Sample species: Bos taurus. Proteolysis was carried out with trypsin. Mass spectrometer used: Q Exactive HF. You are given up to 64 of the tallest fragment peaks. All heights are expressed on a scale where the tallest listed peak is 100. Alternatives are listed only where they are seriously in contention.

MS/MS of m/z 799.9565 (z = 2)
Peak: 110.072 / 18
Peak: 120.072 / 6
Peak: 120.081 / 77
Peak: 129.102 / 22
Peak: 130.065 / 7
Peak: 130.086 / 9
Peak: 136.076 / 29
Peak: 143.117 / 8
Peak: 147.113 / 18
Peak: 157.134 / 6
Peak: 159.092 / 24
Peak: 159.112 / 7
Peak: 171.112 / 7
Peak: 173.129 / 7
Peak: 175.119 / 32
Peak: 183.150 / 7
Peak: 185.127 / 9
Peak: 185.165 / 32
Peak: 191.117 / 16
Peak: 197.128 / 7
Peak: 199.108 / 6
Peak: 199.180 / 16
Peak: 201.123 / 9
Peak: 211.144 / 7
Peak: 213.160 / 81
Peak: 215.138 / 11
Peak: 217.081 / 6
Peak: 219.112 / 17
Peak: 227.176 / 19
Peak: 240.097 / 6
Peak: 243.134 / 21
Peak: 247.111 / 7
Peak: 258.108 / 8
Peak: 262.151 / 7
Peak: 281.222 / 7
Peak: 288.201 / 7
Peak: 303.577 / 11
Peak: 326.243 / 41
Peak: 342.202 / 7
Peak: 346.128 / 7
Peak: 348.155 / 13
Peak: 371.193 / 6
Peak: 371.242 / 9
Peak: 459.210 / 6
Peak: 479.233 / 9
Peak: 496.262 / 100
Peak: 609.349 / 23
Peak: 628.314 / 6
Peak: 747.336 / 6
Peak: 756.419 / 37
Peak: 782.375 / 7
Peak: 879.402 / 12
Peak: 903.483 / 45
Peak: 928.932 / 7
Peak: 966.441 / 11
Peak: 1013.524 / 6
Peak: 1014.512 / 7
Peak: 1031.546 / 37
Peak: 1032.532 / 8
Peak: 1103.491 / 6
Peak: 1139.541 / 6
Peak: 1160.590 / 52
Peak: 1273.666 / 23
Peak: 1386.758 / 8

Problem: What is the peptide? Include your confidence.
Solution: VLLLEQFFLPHSR
Reliability: very strong

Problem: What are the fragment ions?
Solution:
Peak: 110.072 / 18 imm(H)
Peak: 120.072 / 6 unknown
Peak: 120.081 / 77 imm(F)
Peak: 129.102 / 22 unknown
Peak: 130.065 / 7 unknown
Peak: 130.086 / 9 unknown
Peak: 136.076 / 29 unknown
Peak: 143.117 / 8 unknown
Peak: 147.113 / 18 unknown
Peak: 157.134 / 6 unknown
Peak: 159.092 / 24 unknown
Peak: 159.112 / 7 unknown
Peak: 171.112 / 7 unknown
Peak: 173.129 / 7 unknown
Peak: 175.119 / 32 y1
Peak: 183.150 / 7 int. LP-CO
Peak: 185.127 / 9 unknown
Peak: 185.165 / 32 a2
Peak: 191.117 / 16 unknown
Peak: 197.128 / 7 unknown
Peak: 199.108 / 6 unknown
Peak: 199.180 / 16 int. LL-CO
Peak: 201.123 / 9 unknown
Peak: 211.144 / 7 int. LP
Peak: 213.160 / 81 b2
Peak: 215.138 / 11 int. LE-CO
Peak: 217.081 / 6 unknown
Peak: 219.112 / 17 unknown
Peak: 227.176 / 19 int. LL
Peak: 240.097 / 6 int. EQ-H2O
Peak: 243.134 / 21 int. LE
Peak: 247.111 / 7 unknown
Peak: 258.108 / 8 int. EQ
Peak: 262.151 / 7 y2
Peak: 281.222 / 7 unknown
Peak: 288.201 / 7 unknown
Peak: 303.577 / 11 unknown
Peak: 326.243 / 41 b3
Peak: 342.202 / 7 unknown
Peak: 346.128 / 7 unknown
Peak: 348.155 / 13 unknown
Peak: 371.193 / 6 int. LEQ
Peak: 371.242 / 9 unknown
Peak: 459.210 / 6 unknown
Peak: 479.233 / 9 y4-NH3
Peak: 496.262 / 100 y4
Peak: 609.349 / 23 y5
Peak: 628.314 / 6 unknown
Peak: 747.336 / 6 unknown
Peak: 756.419 / 37 y6
Peak: 782.375 / 7 unknown
Peak: 879.402 / 12 unknown
Peak: 903.483 / 45 y7
Peak: 928.932 / 7 unknown
Peak: 966.441 / 11 unknown
Peak: 1013.524 / 6 y8-H2O
Peak: 1014.512 / 7 y8-NH3
Peak: 1031.546 / 37 y8
Peak: 1032.532 / 8 unknown
Peak: 1103.491 / 6 unknown
Peak: 1139.541 / 6 unknown
Peak: 1160.590 / 52 y9
Peak: 1273.666 / 23 y10
Peak: 1386.758 / 8 y11